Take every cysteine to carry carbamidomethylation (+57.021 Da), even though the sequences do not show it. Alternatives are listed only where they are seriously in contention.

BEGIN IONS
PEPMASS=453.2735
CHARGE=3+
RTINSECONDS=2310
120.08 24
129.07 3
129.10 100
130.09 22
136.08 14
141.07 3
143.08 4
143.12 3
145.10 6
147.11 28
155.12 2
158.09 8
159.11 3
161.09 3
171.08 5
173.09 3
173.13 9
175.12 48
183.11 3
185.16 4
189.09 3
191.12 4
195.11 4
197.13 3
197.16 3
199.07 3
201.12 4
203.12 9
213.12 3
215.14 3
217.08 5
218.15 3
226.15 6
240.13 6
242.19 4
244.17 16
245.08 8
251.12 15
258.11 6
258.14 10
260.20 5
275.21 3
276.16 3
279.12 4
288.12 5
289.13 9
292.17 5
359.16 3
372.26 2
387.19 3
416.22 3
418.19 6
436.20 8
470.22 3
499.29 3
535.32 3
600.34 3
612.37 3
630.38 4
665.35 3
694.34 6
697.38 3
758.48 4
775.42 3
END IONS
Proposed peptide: KTADAIKEQILK [90%]
Formula: C60H108N16O19; Mass error: +0.7 ppm; Share of listed intensity explained: 36%; Bond coverage: 5 of 11; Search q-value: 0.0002; Organism: Treponema denticola; Measured neutral mass: 1356.799 Da
Peaks accounted for: y1 (147.11), y2 (260.20), y5 (630.38), y6 (758.48), b4 (416.22), b6 (600.34), y1-H2O (129.10), y1-NH3 (130.09), y2-H2O (242.19), y5-H2O (612.37), b2-NH3 (213.12), b5-NH3 (470.22)

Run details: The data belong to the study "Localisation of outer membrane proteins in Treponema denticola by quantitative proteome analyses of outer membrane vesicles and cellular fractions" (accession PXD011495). The sample was sourced from Treponema denticola ATCC 35405. The protease here was trypsin. The peptides were measured on Q Exactive.